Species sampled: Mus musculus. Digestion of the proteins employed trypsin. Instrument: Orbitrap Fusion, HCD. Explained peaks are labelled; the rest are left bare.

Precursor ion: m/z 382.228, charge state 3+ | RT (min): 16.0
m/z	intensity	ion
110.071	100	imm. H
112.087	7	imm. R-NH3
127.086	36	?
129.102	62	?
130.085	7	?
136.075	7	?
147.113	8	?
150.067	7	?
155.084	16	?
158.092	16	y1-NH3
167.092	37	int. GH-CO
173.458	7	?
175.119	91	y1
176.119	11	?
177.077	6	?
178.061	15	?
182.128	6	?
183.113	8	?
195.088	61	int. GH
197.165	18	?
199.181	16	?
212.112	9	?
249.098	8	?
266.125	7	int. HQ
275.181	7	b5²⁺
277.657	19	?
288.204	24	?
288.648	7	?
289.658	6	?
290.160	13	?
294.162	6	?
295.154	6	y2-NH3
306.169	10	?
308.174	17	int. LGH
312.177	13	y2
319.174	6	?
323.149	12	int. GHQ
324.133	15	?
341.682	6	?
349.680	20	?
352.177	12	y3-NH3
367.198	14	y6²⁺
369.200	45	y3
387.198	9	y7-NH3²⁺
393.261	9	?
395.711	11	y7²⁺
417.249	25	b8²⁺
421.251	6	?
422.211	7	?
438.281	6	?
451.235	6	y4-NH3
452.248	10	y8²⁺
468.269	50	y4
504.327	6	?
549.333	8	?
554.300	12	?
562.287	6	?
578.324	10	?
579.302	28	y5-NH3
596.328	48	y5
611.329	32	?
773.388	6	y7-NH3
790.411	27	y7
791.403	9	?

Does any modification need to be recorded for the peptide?
No, none.

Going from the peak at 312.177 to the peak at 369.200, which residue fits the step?
Spacing 57.023 -> glycine (G), residue mass 57.021.

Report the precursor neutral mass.
The value is 1143.662 Da, the product of (m/z − 1.00728) and 3.

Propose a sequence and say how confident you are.
KLLGHQVGHR
P(correct): 0.99

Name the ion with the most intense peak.
m/z 110.071 is identified as imm. H, representing the immonium ion of histidine.